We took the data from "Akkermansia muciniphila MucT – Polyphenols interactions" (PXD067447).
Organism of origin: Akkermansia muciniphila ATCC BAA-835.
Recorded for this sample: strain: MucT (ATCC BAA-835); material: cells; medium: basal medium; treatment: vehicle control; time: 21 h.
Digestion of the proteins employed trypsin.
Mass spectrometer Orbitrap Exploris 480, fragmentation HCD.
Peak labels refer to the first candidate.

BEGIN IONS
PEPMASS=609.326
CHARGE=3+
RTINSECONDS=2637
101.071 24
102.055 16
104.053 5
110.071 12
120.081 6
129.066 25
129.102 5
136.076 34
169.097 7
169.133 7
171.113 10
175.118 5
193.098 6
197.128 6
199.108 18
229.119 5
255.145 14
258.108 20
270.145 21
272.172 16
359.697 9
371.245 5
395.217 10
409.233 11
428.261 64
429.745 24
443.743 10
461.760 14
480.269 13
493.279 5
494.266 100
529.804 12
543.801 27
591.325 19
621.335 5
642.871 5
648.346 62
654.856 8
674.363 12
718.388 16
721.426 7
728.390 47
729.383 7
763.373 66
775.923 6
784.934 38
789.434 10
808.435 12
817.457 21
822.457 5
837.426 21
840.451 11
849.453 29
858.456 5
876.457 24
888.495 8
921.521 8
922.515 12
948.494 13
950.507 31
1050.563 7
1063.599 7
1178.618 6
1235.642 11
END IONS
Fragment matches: 175.118 (y1 +R), 272.172 (y2 +P), 428.261 (y4 +GV), 591.325 (y5 +Y), 648.346 (y6 +G), 763.373 (y7 +D), 876.457 (y8 +L), 654.856 (y11++ +RYL), 728.390 (y12++ +F), 784.934 (y13++ +L), 849.453 (y14++ +E), 129.066 (b2 +GA), 258.108 (b3 +E), 674.363 (b6 +LFR), 837.426 (b7 +Y), 950.507 (b8 +L), 1063.599 (b9 +L), 1178.618 (b10 +D), 1235.642 (b11 +G), 255.145 (y2-NH3), 775.923 (y13-H2O++), 840.451 (y14-H2O++), 101.071 (a2), 922.515 (a8), 169.133 (int(VP-CO)), 197.128 (int(VP)), 229.119 (int(LD)), 102.055 (imm. E), 120.081 (imm. F), 136.076 (imm. Y)
Proposed peptide: GAELFRYLLDGYGVPR (99%)
Measured neutral mass: 1824.956 Da
Order taken from the database: G1-A2, G13-V14